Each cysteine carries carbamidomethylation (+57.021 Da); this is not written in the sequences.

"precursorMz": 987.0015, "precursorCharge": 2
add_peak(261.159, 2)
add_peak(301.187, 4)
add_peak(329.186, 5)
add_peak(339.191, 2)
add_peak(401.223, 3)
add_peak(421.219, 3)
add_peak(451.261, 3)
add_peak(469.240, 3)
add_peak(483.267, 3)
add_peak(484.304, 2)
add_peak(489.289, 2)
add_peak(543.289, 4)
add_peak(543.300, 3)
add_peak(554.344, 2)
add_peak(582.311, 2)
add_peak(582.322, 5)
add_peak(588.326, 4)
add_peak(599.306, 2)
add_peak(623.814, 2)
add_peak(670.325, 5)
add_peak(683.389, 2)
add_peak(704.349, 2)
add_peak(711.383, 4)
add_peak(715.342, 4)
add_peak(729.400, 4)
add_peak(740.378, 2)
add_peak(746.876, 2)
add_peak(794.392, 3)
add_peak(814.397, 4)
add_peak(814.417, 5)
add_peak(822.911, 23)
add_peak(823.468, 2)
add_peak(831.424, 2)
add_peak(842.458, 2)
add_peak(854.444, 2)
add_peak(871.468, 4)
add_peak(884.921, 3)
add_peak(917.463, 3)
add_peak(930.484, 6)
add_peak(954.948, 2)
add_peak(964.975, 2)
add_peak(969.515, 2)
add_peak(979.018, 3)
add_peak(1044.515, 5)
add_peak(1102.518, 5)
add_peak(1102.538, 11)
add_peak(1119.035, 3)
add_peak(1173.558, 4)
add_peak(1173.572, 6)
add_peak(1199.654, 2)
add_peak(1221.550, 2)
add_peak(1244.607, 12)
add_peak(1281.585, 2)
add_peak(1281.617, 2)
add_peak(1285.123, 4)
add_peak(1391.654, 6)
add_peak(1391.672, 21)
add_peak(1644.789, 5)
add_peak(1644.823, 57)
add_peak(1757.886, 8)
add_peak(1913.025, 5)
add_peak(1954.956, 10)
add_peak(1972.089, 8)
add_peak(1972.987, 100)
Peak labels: 451.261 = y3 | 588.326 = y4 | 831.424 = y6 | 930.484 = y7 | 1102.518 = y9 | 1173.558 = y10 | 1244.607 = y11 | 1391.672 = y12 | 1644.823 = y15 | 822.911 = y15²⁺ | 1757.886 = y16 | 329.186 = b3 | 582.322 = b6 | 729.400 = b7 | 871.468 = b9 | 814.397 = y6-NH3 | 711.383 = b7-H2O | 854.444 = b9-NH3 | 301.187 = a3 | 1972.987 = precursor
Top hit: TNLPGVFAAGDVQDHIYR
Chance of being right: 99%
Mods: none | Theoretical neutral mass: 1971.9803 Da | Precursor mass error: +4.1 ppm | Taxon: Chryseobacterium nematophagum | Neutral mass: 1971.988 Da | Order not fixed by the main ion series: T1-N2, P4-V6, G10-D11, Q13-D14, I16-R18

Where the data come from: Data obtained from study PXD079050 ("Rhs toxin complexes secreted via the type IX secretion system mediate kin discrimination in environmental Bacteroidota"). Species sampled: Chryseobacterium nematophagum. The sample: material: culture supernatant (secreted proteins); time: overnight culture; extract: TCA precipitation. For digestion, trypsin was used. MS/MS acquired on timsTOF HT.